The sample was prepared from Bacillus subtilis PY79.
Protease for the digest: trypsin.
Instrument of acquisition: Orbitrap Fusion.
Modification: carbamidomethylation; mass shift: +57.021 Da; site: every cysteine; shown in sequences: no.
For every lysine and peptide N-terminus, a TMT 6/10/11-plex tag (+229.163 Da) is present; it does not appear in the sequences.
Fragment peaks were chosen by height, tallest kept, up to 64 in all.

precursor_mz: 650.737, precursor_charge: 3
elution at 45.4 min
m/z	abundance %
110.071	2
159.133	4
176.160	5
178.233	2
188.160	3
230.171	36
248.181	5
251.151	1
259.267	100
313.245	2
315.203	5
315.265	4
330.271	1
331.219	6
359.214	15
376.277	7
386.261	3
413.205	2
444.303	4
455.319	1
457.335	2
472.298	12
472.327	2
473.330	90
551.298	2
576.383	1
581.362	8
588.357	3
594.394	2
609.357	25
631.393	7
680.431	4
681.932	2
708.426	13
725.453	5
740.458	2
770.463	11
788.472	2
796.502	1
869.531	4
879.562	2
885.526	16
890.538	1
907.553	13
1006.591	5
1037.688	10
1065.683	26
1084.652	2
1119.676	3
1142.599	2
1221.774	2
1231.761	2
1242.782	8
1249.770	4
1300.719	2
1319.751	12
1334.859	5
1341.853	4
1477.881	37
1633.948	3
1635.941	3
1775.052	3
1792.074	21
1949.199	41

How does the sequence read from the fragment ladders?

Given a precursor m/z of 650.737 and a charge of 3+, the neutral mass equals 1949.189 Da.

y series, reading in from the C-terminus, initial value water plus a proton (19.018):
y1 376.277: +357.259 = K(+229.16)
y2 473.330: +97.053 = P
y3 588.357: +115.027 = D
y5 788.472: +200.115 = possibly L/I + S, or T + V (order not shown)
y6 885.526: +97.054 = P
y7 1242.782: +357.256 = K(+229.16)
y8 1341.853: +99.071 = V
Delta mass, final y ion to intact peptide (MH+): 608.34 = a gap of unknown composition

The b series is read from the N-terminus and starts from a proton (1.007):
b1 359.214: +358.207 = E with the terminal +229.16
b2 472.298: +113.084 = L/I
b3 609.357: +137.059 = H
b4 708.426: +99.069 = V
b5 1065.683: +357.257 = K(+229.16)
b7 1249.770: +184.087 = possibly P + S (order not shown)
b9 1477.881: +228.111 = possibly D + L/I, or E + V, or M + P (order not shown)
From: last b ion; to: whole peptide (MH+ - H2O); difference: 454.30 = possibly K(+229.16) + P (order not shown)

Given the precursor mass, the b ion at 1249.770 and the y ion at 788.472 break bonds that are 87.04 apart: S
Given the precursor mass, the b ion at 1249.770 and the y ion at 588.357 break bonds that are 113.08 apart: L/I

The assignment is ELHVKPSIDPK, and calculation gives its mass as 1949.192 Da. The mass differences alone cannot distinguish L from I.

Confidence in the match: high, 99%
Fragment assignments: 110.071: Imm-H; 230.171: tag ion; 251.151: internal LH; 331.219: a1+; 359.214: b1+; 376.277: y1+; 413.205: internal PSID; 444.303: a2+; 455.319: y2-H2O+; 457.335: internal VK; 472.298: b2+; 473.330: y2+; 581.362: a3+; 588.357: y3+; 594.394: internal HVK; 609.357: b3+; 680.431: a4+; 681.932: b8++; 708.426: b4+; 770.463: y5-H2O+; 788.472: y5+; 796.502: y10++; 885.526: y6+; 1037.688: a5+; 1065.683: b5+; 1221.774: a7+; 1231.761: b7-H2O+; 1242.782: y7+; 1249.770: b7+; 1341.853: y8+; 1477.881: b9+